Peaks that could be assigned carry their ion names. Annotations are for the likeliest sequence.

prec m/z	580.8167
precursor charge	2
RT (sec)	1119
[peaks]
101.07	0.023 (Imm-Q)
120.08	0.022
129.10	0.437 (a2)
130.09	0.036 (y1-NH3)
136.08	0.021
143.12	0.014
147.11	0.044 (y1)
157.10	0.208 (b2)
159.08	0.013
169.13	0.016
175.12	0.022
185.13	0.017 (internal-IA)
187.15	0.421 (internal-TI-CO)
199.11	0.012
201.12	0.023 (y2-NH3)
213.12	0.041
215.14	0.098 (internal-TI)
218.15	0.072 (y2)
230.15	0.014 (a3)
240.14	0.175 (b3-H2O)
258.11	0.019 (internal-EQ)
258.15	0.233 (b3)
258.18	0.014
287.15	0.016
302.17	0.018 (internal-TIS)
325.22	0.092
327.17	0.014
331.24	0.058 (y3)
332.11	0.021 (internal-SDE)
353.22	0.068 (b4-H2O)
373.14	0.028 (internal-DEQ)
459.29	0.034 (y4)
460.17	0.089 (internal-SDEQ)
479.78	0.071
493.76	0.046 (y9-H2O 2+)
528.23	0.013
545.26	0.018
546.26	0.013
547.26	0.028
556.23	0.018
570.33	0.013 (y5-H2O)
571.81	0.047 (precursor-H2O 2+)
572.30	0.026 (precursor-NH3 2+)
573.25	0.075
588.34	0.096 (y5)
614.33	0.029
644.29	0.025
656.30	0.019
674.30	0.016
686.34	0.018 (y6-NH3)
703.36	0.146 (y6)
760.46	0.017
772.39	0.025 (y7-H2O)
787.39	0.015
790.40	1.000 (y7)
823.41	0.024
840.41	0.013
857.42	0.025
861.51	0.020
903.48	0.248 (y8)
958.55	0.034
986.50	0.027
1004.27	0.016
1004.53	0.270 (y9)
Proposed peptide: GVTISDEQIAK (very strong, 99%)
Calculated mass: 1159.6085 Da
Matched intensity: 83%
Bond coverage: 9 of 10
Protein: Periplasmic chaperone PpiD (C3Y92_03140, A0A4P6HMG5)
Position in protein: 202-212
Neutral mass: 1159.619 Da
Residues whose order the peaks leave open: G1-V2

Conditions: The sample: material: cells; genotype: wild type; treatment: electron donor: methanol; dose: 20 mM; medium: sulfate basal medium with cobalt and vitamin B12; time: mid-exponential phase. The protease here was trypsin. Acquired on Orbitrap Exploris 480 with HCD.